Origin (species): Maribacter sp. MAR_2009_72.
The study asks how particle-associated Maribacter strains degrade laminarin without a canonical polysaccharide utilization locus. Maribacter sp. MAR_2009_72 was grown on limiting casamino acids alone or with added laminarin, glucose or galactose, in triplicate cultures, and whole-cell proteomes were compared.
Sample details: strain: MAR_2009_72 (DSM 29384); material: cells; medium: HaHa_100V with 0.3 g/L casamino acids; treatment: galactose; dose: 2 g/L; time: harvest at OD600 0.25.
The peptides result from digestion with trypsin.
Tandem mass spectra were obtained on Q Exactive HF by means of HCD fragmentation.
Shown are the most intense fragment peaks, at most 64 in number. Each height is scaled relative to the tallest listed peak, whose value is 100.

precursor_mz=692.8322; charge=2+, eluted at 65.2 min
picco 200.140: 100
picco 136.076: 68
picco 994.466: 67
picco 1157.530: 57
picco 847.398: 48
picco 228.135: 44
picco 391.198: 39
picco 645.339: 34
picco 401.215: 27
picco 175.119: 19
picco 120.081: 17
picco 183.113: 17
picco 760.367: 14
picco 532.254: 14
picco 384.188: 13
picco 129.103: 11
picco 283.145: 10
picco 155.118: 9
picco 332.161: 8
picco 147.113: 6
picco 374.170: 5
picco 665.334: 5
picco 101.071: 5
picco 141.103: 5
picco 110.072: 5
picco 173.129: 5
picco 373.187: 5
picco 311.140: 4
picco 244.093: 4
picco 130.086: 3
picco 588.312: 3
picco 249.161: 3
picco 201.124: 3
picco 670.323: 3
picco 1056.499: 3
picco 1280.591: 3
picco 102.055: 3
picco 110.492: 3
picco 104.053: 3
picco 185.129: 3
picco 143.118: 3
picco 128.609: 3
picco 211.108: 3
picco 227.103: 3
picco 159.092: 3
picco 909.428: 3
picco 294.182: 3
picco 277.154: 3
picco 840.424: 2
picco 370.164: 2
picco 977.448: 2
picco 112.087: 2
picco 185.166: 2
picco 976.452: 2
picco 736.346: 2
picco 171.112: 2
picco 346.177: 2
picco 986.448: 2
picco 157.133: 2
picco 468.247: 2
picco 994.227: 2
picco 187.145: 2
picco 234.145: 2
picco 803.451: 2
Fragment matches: 175.119 [y1], 401.215 [y3], 532.254 [y4], 645.339 [y5], 760.367 [y6], 847.398 [y7], 994.466 [y8], 1157.530 [y9], 228.135 [b2], 391.198 [b3], 384.188 [y3-NH3], 976.452 [y8-H2O], 977.448 [y8-NH3], 211.108 [b2-NH3], 373.187 [b3-H2O], 374.170 [b3-NH3], 200.140 [a2], 227.103 [PE internal], 249.161 [LY-CO internal], 277.154 [LY internal], 283.145 [YF-CO internal], 311.140 [YF internal], 102.055 [Imm-E], 104.053 [Imm-M], 112.087 [Imm-R-NH3], 120.081 [Imm-F], 136.076 [Imm-Y]
Suggested sequence: NLYFSDLMPER, probability 0.99
Elemental formula: C62H93N15O19S; Calculated monoisotopic mass: 1383.6493 Da; Error: +0.4 ppm; Share of listed intensity explained: 81%; Bonds covered: 8 of 10; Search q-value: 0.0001; Neutral mass: 1383.650 Da; Order not fixed by the main ion series: N1-L2, P9-E10